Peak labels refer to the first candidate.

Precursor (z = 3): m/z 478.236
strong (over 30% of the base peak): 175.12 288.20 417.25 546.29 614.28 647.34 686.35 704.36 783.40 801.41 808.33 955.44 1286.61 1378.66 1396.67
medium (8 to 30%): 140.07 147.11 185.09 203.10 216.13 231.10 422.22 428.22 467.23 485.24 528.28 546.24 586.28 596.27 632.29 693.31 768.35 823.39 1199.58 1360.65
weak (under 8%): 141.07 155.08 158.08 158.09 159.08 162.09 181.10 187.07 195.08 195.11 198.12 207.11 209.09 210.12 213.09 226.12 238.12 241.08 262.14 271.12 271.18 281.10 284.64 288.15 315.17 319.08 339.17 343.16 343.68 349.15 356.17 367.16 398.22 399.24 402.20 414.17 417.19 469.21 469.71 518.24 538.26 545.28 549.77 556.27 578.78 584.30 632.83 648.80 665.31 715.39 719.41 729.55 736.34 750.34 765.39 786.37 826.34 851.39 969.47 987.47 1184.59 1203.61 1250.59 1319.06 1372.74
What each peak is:
- y1, 175.12
- y2, 288.20
- y3, 417.25
- y4, 546.29
- y5, 647.34
- y6, 704.36
- y7, 801.41
- y9, 987.47
- b2, 231.10
- b6, 632.29
- b8, 786.37
- y1-17, 158.09
- y2-17, 271.18
- y3-18, 399.24
- y4-18, 528.28
- y5-18^2, 315.17
- y6-18, 686.35
- y6-18^2, 343.68
- y7-18, 783.40
- y9-18, 969.47
- y11-18, 1184.59
- b2-18, 213.09
- b4-18, 428.22
- b5-18, 485.24
- b6-18, 614.28
- b7-18^2, 356.17
- b8-18, 768.35
- a2, 203.10
- GT-18 internal, 141.07
- PG internal, 155.08
- GT internal, 159.08
- GE internal, 187.07
- SK-18 internal, 198.12
- SK internal, 216.13
- SKGE internal, 402.20
ID: ETSKGEPGTEEIR
Estimated probability: 0.99
Chemical formula: C58H97N17O25; Calculated mass: 1431.6842 Da; Intensity explained: 56%; Cleavages seen: 9 of 12; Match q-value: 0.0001; Source protein: Alpha-taxilin (Txlna, Q6PAM1); Protein positions: 134-146; Taxon: Mus musculus; Stretches of unproven order: E1-T2, S3-K4, G5-E6

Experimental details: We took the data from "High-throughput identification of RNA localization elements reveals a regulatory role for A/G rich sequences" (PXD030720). The material is from Mus musculus. Sample details: material: RNA pull-down eluate from differentiated neuronal cell lysate; extract: desthiobiotinylated RNA affinity purification. Protease for the digest: trypsin. MS used: Q Exactive HF. Processing: isotope clusters collapsed and converted to charge 1; other peaks left as measured.